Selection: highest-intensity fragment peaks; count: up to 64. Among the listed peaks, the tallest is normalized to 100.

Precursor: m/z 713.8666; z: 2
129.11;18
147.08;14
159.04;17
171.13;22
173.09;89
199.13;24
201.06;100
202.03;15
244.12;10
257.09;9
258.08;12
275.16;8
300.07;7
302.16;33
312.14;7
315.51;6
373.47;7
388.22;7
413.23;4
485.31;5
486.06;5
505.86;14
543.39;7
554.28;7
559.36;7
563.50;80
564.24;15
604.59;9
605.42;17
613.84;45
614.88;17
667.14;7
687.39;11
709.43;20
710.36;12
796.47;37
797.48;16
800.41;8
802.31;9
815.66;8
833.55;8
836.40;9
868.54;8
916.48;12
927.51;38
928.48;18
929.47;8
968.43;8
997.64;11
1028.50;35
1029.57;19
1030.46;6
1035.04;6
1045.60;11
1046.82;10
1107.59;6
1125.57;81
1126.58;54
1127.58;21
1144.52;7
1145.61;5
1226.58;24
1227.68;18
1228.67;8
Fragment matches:
m/z 147.08: y1
m/z 275.16: y2
m/z 388.22: y3
m/z 709.43: y6
m/z 796.47: y7
m/z 927.51: y8
m/z 1028.50: y9
m/z 1125.57: y10
m/z 563.50: y10(2+)
m/z 1226.58: y11
m/z 613.84: y11(2+)
m/z 201.06: b2
m/z 302.16: b3
m/z 129.11: y1-18
m/z 257.09: y2-18
m/z 258.08: y2-17
m/z 505.86: y9-18(2+)
m/z 1107.59: y10-18
m/z 554.28: y10-18(2+)
m/z 173.09: a2
m/z 710.36: y6 iso1
m/z 797.48: y7 iso1
m/z 928.48: y8 iso1
m/z 1029.57: y9 iso1
m/z 1126.58: y10 iso1
m/z 1227.68: y11 iso1
Interpretation: TVTPTMSSSFLQK
Confidence: 99%
Lower-ranked matches: none found
Mods: none; Chemical formula: C62H103N15O21S; Error: +0.9 ppm; Bond coverage: 9 of 12; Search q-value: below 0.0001; Organism: Mus musculus; Order not fixed by the main ion series: T1-V2, S8-F10

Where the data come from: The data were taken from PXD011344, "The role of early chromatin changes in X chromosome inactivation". The sample derives from Mus musculus. Sample conditions: strain: TX1072 female embryonic stem cell line or derived clone; material: embryonic stem cell nuclear extract; extract: anti-FLAG immunoprecipitation, on-bead digest. Digestion: trypsin. The mass spectrometer used was Orbitrap Fusion, with HCD as the fragmentation method. MS2 resolution: low (0.5 m/z tolerance).